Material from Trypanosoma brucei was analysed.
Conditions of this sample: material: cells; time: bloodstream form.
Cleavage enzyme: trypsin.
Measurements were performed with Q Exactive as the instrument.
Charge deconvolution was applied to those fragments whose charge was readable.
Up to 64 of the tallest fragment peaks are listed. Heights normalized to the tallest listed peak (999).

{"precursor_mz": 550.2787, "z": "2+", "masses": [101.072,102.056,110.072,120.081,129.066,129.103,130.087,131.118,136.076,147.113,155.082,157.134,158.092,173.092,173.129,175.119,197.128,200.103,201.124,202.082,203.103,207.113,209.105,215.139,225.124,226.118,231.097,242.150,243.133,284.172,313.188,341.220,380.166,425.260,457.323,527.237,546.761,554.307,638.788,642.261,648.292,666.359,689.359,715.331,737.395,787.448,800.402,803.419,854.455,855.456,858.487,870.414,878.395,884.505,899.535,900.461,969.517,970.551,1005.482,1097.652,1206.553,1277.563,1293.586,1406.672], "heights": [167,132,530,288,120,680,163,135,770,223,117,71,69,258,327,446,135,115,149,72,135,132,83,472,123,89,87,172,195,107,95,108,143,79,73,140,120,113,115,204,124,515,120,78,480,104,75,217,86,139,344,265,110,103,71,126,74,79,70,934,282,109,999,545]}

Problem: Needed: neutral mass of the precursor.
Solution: 1098.543 Da, found by subtracting 1.00728 from the m/z and multiplying the difference by 2.

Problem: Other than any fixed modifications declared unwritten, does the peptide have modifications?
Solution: No reportable modification.

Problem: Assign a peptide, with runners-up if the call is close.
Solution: AGAYAGSALYR - 0.99

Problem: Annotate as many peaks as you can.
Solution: 101.072 -> a2, 129.066 -> b2, 136.076 -> imm. Y, 158.092 -> y1-NH3, 175.119 -> y1, 200.103 -> b3, 666.359 -> y6, 737.395 -> y7, 900.461 -> y8

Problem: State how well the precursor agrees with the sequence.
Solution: The theoretical m/z is 550.2802, which gives an error of -2.7 ppm.

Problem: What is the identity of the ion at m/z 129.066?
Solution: m/z 129.066 corresponds to b2, i.e. the first 2 residues (AG), charge 1+.

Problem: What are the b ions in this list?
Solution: b2 and b3.